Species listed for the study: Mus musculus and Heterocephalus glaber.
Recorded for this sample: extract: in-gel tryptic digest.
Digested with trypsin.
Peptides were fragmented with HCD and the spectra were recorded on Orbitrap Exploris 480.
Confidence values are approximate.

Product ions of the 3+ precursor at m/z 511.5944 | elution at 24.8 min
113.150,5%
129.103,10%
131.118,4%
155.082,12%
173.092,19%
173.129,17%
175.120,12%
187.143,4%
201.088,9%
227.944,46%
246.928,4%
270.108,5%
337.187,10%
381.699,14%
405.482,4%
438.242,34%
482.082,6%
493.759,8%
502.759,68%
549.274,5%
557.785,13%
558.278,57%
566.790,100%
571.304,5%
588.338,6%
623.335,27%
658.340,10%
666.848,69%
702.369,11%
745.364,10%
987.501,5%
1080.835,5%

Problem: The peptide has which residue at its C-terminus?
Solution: Arginine, written R.

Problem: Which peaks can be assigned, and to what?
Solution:
- 175.120: y1 +R
- 381.699: y6++
- 438.242: y7++ +L
- 502.759: y8++ +E
- 566.790: y9++ +Q
- 623.335: y10++ +L
- 666.848: y11++ +S
- 702.369: y12++ +A
- 201.088: b2 +EA
- 571.304: y4-NH3
- 745.364: y6-NH3
- 987.501: y8-NH3
- 493.759: y8-H2O++
- 557.785: y9-H2O++
- 558.278: y9-NH3++
- 658.340: y11-NH3++
- 270.108: b3-H2O
- 173.092: a2

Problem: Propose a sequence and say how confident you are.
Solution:
- EASLQELSSRQER (99%)

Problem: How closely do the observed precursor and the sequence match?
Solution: With a calculated m/z of 511.5936, the error comes to +1.5 ppm.

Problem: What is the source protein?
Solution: Thioredoxin domain-containing protein 15 (Txndc15, G5BQ20, Heterocephalus glaber), residues 50 to 62.

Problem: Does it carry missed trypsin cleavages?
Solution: Missed after R10; count 1.

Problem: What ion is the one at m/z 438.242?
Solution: The signal at m/z 438.242 corresponds to y7++, namely the last 7 residues (LSSRQER), charge 2+.